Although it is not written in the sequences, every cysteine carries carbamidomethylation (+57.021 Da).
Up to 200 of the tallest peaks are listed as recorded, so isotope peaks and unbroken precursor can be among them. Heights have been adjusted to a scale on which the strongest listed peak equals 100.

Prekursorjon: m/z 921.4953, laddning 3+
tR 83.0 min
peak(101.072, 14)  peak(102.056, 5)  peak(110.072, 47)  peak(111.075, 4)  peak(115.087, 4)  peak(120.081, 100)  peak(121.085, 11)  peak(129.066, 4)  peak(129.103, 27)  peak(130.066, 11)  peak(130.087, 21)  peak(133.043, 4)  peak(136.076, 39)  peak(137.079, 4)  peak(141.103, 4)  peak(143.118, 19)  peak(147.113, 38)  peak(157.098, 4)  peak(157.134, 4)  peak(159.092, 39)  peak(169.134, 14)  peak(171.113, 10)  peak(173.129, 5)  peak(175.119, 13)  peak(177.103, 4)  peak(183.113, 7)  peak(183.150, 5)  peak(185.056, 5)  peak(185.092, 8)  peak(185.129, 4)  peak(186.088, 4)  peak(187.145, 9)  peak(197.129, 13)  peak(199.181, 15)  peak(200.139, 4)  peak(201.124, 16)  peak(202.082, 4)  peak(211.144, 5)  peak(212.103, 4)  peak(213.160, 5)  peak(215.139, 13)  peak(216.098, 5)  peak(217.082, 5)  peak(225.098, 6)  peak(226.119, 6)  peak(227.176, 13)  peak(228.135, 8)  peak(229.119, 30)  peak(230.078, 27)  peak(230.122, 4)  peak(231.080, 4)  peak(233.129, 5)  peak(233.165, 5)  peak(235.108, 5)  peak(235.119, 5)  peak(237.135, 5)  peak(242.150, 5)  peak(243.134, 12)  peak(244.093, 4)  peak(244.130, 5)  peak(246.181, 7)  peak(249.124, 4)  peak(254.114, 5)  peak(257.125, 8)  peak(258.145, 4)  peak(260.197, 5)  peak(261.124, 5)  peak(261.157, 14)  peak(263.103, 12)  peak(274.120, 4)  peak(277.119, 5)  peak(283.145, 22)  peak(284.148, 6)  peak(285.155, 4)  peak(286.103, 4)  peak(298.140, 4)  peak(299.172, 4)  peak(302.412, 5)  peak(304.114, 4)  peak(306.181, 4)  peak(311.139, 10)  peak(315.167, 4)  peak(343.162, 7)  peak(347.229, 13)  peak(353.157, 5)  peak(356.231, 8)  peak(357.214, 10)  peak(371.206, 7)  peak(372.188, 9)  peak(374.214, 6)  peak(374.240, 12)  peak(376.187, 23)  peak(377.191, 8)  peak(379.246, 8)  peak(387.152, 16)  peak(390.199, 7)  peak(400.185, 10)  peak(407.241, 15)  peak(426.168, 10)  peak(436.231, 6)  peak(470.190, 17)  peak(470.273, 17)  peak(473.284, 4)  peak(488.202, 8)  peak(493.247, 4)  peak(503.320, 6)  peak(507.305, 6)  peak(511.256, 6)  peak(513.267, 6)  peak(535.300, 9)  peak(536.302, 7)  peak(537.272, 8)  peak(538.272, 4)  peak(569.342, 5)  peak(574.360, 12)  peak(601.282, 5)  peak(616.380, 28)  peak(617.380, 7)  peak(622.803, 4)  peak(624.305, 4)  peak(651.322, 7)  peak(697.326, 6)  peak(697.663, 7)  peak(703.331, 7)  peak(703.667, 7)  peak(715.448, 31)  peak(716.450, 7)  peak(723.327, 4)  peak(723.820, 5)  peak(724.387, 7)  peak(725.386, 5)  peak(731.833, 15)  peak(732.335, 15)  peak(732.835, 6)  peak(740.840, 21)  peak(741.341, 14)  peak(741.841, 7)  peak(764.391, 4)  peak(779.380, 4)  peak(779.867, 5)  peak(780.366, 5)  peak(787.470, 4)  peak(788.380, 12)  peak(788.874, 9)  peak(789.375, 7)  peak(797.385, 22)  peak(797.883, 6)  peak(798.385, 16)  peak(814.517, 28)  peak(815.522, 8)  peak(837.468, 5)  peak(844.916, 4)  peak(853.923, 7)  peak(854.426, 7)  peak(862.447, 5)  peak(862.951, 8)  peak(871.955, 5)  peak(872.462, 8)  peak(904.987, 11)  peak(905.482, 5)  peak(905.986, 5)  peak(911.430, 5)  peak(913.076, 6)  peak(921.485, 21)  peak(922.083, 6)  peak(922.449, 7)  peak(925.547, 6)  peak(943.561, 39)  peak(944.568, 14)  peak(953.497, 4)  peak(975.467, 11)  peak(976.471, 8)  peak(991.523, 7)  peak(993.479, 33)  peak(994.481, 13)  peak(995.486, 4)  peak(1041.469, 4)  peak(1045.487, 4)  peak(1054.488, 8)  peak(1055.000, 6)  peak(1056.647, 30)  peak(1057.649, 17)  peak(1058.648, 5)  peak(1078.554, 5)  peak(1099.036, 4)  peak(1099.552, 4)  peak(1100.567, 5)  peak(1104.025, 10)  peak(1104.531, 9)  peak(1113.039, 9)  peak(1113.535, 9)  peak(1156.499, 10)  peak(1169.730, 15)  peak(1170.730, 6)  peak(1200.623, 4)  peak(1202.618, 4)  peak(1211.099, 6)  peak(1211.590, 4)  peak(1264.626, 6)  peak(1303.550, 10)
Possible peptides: {"DNLGIQHSQPSSDTLLLEVVK[GG]QVK": "near certain"}
Modifications: a diglycine remnant of ubiquitin on K21; Elemental formula: C119H200N34O41; Theoretical neutral mass: 2761.4610 Da; Mass error: +1.1 ppm; Share of listed intensity explained: 40%; Cleavages seen: 15 of 23; From protein: Neurobeachin-like protein 1 (NBEAL1, Q6ZS30); Location: 1831-1854; Measured neutral mass: 2761.464 Da
Assigned peaks: imm(Q) (101.07), imm(E) (102.06), imm(H) (110.07), imm(H) M+1 (111.08), y1-18 (129.10), y1-17 (130.09), y1 (147.11), a2 (202.08), b2 (230.08), b2 M+1 (231.08), y2 (246.18), int. NLG (285.16), int. SDT-18 (286.10), int. SDT (304.11), a3 (315.17), b3 (343.16), int. QHS (353.16), y3-18 (356.23), y3-17 (357.21), a4 (372.19), y3 (374.24), int. PSSD (387.15), b4 (400.19), int. VK[GG]Q (470.27), int. PSSDT (488.20), b5 (513.27), int. VVK[GG]Q (569.34), int. PSSDTL (601.28), y4 (616.38), y4 M+1 (617.38), b6-17 (624.31), y5 (715.45), y5 M+1 (716.45), b14-18(2+) (731.83), b14-18(2+) M+1 (732.34), b14-18(2+) M+2 (732.84), b14(2+) (740.84), b14(2+) M+1 (741.34), b14(2+) M+2 (741.84), b15-18(2+) (788.38), b15(2+) (797.39), b15(2+) M+1 (797.88), y6 (814.52), y6 M+1 (815.52), b16-18(2+) (844.92), b16(2+) (853.92), b16(2+) M+1 (854.43), y7-18 (925.55), y7 (943.56), y7 M+1 (944.57), b9-18 (975.47), b9-18 M+1 (976.47), b9 (993.48), b9 M+1 (994.48), b9 M+2 (995.49), y8 (1056.65), y8 M+1 (1057.65), y8 M+2 (1058.65), y9 (1169.73), y9 M+1 (1170.73)
Another precursor seems to contribute: LGQHVPTLHPTSEELTIAGM[Oxidation]TFTTFDLGGHVQAR [z=4] - b2 (171.11), y1 (175.12), b3 (299.17), y3 (374.21), b4 (436.23), y4 (473.28), b5 (535.30), y7 (724.39), y8 (837.47), y11 (1200.62)

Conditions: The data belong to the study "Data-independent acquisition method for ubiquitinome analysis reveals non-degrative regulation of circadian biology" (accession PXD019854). Species of origin: Homo sapiens. Recorded for this sample: strain: U2OS; material: cells; treatment: MG132 (proteasome inhibitor); dose: 10 µM; time: 4 h; medium: DMEM with 10% fetal bovine serum; extract: diGly (K-ε-GG) antibody enrichment; fraction: pool P1. Enzyme: trypsin. How were the spectra acquired? On Q Exactive, using HCD.